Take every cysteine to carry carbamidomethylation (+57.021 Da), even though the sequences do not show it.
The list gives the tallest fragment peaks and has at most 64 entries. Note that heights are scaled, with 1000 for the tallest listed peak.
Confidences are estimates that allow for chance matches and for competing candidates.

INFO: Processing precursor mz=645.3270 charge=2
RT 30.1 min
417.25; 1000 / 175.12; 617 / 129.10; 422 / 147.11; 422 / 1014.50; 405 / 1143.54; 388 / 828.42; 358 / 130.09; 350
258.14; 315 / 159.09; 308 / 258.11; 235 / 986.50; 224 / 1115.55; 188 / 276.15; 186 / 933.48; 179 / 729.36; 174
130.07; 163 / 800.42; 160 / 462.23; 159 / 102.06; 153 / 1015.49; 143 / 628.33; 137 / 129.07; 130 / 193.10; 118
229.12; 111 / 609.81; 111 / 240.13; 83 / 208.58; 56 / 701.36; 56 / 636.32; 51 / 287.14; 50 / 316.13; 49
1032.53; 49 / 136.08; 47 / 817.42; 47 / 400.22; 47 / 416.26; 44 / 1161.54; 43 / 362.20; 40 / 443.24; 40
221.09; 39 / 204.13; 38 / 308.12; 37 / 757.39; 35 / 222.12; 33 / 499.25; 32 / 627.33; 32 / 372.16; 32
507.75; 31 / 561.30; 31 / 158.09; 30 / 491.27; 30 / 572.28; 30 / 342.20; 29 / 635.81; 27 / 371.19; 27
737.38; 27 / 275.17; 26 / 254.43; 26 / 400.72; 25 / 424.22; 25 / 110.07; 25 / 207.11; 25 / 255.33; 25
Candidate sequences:
  AGEVSREVWEK	99%
PTMs: none; Molecular formula: C56H88N16O19; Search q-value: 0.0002; Species: Homo sapiens
Fragment annotation: y1 147.11, y2 276.15, y3 462.23, y4 561.30, y7 933.48, y10^2 609.81, b2 129.07, b3 258.11, b7 729.36, b8 828.42, b9 1014.50, b9^2 507.75, b10 1143.54, b10^2 572.28, y1-18 129.10, y1-17 130.09, y2-18 258.14, a7 701.36, a8 800.42, a9 986.50, a10 1115.55, precursor-18^2 636.32, EV internal 229.12, WE internal 316.13, imm(E) 102.06, imm(W) 159.09

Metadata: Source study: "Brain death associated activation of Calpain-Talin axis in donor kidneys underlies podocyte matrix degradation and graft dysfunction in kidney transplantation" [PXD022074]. The origin of the sample is Homo sapiens. Experimental condition: run type: fraction series; material: kidney cortex biopsy, pooled; fraction: gel slice 15. The protease here was trypsin. The instrument used was Q Exactive HF.